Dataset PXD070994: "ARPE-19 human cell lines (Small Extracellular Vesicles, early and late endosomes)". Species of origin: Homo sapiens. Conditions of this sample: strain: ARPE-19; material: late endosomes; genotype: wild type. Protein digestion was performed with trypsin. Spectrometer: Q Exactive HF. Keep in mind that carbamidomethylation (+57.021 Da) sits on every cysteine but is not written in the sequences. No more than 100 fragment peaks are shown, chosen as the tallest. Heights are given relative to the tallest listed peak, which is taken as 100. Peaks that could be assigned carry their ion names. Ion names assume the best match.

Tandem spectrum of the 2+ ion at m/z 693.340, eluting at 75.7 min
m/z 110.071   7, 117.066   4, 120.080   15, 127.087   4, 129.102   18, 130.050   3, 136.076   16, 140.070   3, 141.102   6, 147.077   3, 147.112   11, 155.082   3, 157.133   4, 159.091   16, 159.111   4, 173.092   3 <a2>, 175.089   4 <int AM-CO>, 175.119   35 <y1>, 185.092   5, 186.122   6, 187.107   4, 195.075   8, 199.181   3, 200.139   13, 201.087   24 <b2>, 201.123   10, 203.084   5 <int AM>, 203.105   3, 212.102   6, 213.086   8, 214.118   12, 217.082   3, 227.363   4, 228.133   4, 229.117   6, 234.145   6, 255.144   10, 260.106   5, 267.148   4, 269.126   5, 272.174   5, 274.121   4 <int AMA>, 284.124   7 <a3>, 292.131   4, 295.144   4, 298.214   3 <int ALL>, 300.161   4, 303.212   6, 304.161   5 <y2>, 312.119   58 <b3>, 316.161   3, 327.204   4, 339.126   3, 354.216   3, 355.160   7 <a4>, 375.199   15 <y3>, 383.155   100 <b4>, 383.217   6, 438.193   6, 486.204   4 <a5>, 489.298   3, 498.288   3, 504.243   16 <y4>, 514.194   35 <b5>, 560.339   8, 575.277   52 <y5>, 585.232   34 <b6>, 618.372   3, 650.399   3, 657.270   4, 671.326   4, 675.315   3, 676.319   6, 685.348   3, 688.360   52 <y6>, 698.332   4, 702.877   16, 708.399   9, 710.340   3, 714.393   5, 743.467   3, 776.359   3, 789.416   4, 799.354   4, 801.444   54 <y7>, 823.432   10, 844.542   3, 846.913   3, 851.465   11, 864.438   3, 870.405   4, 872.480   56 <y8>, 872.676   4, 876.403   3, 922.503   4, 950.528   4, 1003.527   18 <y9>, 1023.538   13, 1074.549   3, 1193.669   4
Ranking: {"EAE[-18.0106]AMALLAEAER": 0.85}
PTMs: dehydration on E3; Backbone bonds with an ion: 11 of 12; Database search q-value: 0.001; Protein: Alpha-soluble NSF attachment protein (NAPA, P54920); Protein's organism: Homo sapiens; Precursor neutral mass: 1384.665 Da